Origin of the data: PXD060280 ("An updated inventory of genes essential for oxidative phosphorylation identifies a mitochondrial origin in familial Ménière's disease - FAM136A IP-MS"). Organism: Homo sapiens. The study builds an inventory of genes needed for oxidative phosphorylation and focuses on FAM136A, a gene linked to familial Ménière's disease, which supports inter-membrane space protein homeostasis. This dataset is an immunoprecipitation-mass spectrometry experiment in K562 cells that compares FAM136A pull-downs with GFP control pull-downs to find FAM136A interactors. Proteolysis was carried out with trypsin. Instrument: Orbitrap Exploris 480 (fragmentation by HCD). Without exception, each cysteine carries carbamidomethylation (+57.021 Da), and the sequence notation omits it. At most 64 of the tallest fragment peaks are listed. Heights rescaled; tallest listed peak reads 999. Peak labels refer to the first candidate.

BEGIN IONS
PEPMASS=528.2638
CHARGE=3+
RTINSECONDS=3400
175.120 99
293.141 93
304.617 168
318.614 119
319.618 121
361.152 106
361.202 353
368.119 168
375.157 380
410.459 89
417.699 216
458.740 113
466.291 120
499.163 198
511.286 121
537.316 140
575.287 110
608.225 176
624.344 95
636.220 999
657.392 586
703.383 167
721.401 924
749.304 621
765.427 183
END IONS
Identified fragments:
y(5)	624.344
y(6)	721.401
y(6)²⁺	361.202
b(3)	368.119
b(4)	499.163
b(5)	636.220
b(5)²⁺	318.614
b(6)	749.304
b(6)²⁺	375.157
y(6)-CH4SO	657.392
y(6)-H2O	703.383
a(5)	608.225
PTM[Oxidation]TK internal	575.287
ID: DDHMHLIPTM[Oxidation]TKK
Estimated confidence: 99%
Calculated mass: 1581.7643 Da
Bond coverage: 6 of 12
Source protein: Protein FAM136A (FAM136A, Q96C01)
Residues: 116-128
Organism: Homo sapiens
Precursor neutral mass: 1581.770 Da
Stretches of unproven order: D1-H3, T9-K13